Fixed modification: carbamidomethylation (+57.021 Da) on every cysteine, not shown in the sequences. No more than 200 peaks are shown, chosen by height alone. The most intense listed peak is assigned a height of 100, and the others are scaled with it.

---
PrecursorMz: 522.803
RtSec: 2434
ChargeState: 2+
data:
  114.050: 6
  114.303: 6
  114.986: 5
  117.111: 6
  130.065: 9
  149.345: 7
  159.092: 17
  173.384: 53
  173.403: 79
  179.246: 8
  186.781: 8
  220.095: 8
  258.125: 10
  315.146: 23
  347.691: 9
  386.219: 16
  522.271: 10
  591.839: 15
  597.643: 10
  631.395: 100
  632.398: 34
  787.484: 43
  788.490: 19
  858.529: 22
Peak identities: 631.395 is y5 | 787.484 is y7 +GV | 858.529 is y8 +A | 258.125 is b2 +WA | 315.146 is b3 +G | 159.092 is W immonium | 632.398 is y5 iso1 | 788.490 is y7 iso1
Likeliest peptide: WAGVPVFIR
Probability: 99%
Bond coverage: 4 of 8
Protein: Glucose-6-phosphate 1-dehydrogenase (zwf1, A0A0D8FXE6)
Protein positions: 303-311
Taxon: Ferrimicrobium acidiphilum
Precursor neutral mass: 1043.591 Da
Order not shown by the fragments: P5-R9

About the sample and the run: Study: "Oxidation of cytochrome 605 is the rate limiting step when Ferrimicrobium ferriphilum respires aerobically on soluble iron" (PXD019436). Sampled organism(s): Ferrimicrobium acidiphilum DSM 19497. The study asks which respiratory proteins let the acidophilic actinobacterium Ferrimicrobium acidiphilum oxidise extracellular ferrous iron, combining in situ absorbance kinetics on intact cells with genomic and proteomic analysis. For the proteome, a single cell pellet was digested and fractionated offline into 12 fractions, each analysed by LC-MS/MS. The sample: run type: fraction series; strain: DSM 19497; material: cells; fraction: basic reverse phase fraction 03. The peptides result from digestion with trypsin. The measurements used Orbitrap Fusion as the mass spectrometer and HCD for fragmentation.